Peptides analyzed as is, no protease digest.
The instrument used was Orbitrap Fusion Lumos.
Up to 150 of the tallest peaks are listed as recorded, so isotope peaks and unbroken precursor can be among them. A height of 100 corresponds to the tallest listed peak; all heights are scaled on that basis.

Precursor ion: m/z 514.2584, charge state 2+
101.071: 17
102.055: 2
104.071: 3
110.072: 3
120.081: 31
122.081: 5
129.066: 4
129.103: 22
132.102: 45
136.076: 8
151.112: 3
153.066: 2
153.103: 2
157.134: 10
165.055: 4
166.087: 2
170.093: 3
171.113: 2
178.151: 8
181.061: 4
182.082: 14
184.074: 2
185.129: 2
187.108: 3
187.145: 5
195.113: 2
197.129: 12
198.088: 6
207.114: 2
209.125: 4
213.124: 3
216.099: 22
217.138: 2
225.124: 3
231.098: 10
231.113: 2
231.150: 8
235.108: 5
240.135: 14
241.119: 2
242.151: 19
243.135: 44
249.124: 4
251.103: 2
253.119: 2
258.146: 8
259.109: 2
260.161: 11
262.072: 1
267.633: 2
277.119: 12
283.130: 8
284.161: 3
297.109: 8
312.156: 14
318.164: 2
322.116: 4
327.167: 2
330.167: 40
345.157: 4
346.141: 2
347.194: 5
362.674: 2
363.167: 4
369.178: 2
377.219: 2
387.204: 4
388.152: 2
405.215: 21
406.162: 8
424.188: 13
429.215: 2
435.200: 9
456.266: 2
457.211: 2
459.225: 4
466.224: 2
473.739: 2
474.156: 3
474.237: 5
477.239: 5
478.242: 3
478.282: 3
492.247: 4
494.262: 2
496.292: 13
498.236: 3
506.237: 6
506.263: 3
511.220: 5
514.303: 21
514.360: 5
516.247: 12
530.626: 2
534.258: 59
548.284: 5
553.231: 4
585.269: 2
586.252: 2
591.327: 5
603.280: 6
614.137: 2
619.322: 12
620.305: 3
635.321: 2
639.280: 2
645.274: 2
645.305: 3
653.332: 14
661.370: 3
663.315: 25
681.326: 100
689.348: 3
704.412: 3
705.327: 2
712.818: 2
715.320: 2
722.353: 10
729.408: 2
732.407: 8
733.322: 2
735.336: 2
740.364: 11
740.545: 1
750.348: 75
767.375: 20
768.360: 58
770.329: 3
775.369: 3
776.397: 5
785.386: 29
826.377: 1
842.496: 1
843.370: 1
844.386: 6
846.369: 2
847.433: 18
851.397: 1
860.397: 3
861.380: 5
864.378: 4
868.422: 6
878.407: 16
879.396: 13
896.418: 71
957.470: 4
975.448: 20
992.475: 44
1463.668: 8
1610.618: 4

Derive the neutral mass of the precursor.
1026.502 Da, the result of (m/z minus 1.00728) times 2.

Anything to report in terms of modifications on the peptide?
Nope.

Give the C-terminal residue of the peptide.
Leucine or isoleucine (L/I).

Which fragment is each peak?
132.10,y1
260.16,y2
347.19,y3
494.26,y4
258.15,b2
405.22,b3
534.26,b4
267.63,b4^2+
681.33,b5
768.36,b6
896.42,b7
242.15,y2-H2O
243.14,y2-NH3
330.17,y3-NH3
477.24,y4-NH3
240.14,b2-H2O
241.12,b2-NH3
387.20,b3-H2O
516.25,b4-H2O
663.32,b5-H2O
750.35,b6-H2O
878.41,b7-H2O
879.40,b7-NH3
377.22,a3
506.26,a4
653.33,a5
740.36,a6
868.42,a7
198.09,internal SQ-H2O
207.11,internal FS-CO
216.10,internal SQ
235.11,internal FS
249.12,internal EF-CO
259.11,internal EF-H2O
277.12,internal EF
345.16,internal FSQ-H2O
363.17,internal FSQ
388.15,internal EFE-H2O
406.16,internal EFE
424.19,internal FEF
511.22,internal FEFS
553.23,internal EFEF
101.07,immonium Q
102.06,immonium E
120.08,immonium F
478.24,y4-NH3 M+1

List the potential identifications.
KEFEFSQL (0.99)

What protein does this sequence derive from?
Signal recognition particle receptor subunit beta (SRPRB, Q9Y5M8), residues 230 to 237.